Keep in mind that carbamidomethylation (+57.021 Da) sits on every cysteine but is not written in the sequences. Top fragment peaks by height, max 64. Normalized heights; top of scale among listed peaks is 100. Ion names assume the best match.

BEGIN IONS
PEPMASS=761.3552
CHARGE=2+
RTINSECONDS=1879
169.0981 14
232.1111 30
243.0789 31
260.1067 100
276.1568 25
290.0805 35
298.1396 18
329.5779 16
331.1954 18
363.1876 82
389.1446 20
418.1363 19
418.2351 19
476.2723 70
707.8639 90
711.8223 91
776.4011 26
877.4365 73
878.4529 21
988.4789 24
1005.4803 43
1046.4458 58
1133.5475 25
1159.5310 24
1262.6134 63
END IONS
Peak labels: b2 (260.11); y11^2 (711.82); y3 (363.19); y7 (877.44); y4 (476.27); y10 (1262.61); b8 (1046.45); y8 (1005.48); internal CE (290.08); a2 (232.11); y6 (776.40); y9 (1133.55); y2 (276.16); b9 (1159.53); y8-NH3 (988.48); b3 (389.14)
Likeliest peptide: VCEQQTHYLSEK
How sure: almost certain
Mods: only the fixed ones
Monoisotopic mass: 1520.6929 Da
Error: +1.9 ppm
Explained intensity: 76%
Observed mass: 1520.696 Da
Order taken from the database: H7-Y8, E11-K12

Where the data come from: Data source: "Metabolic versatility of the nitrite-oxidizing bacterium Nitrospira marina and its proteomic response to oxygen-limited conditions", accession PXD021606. The sample was obtained from Nitrospira marina Nb-295. Sample conditions: strain: Nb-295; material: cells. Digestion enzyme: trypsin. Data acquired on Q Exactive.